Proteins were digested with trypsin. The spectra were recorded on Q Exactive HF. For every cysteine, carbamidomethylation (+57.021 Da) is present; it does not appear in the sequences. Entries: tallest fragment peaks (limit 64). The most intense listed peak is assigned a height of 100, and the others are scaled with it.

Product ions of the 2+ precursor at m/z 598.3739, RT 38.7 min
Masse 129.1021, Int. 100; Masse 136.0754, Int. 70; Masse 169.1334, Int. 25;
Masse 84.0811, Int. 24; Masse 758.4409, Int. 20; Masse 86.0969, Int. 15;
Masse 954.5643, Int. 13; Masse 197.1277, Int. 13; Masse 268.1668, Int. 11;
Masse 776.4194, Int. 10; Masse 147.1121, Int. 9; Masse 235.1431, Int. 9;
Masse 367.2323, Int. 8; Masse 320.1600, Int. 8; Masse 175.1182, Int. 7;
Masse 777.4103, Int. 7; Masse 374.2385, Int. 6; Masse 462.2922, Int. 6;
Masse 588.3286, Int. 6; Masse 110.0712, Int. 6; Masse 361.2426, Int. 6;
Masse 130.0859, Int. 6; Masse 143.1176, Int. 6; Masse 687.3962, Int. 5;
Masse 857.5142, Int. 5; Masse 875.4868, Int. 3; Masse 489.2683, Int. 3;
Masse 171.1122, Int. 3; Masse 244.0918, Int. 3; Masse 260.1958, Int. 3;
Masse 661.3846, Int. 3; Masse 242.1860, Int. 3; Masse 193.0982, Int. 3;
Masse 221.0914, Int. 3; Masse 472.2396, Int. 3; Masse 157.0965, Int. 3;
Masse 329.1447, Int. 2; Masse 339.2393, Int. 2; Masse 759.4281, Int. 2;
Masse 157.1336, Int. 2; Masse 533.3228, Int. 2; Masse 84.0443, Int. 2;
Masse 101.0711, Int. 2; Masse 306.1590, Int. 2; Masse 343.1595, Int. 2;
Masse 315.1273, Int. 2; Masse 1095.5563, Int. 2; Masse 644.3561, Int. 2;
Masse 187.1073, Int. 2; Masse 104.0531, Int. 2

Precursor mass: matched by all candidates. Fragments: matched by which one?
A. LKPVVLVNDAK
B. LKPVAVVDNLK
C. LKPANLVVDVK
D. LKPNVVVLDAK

The peptide is LKPVAVVDNLK (B). Compare the matched b and y ions: 6 for A, 11 for B, 5 for C and 5 for D.

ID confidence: very high, 99%
Ions assigned: 147.11 y1 +K | 260.20 y2 +L | 374.24 y3 +N | 489.27 y4 +D | 588.33 y5 +V | 687.40 y6 +V | 758.44 y7 +A | 857.51 y8 +V | 954.56 y9 +P | 242.19 b2 +LK | 339.24 b3 +P | 129.10 y1-H2O | 130.09 y1-NH3 | 472.24 y4-NH3 | 533.32 y10-NH3^2+ | 268.17 internal PVA | 329.14 internal VDN | 343.16 internal DNL | 367.23 internal PVAV | 84.08 imm K-NH3 | 86.10 imm L/I
Probable second peptide in the scan: VGYVDQATTLK/2 at m/z 597.82, with 157.10 b2 | 320.16 b3 | 361.24 y3 | 462.29 y4 | 661.38 y6 | 776.42 y7 | 875.49 y8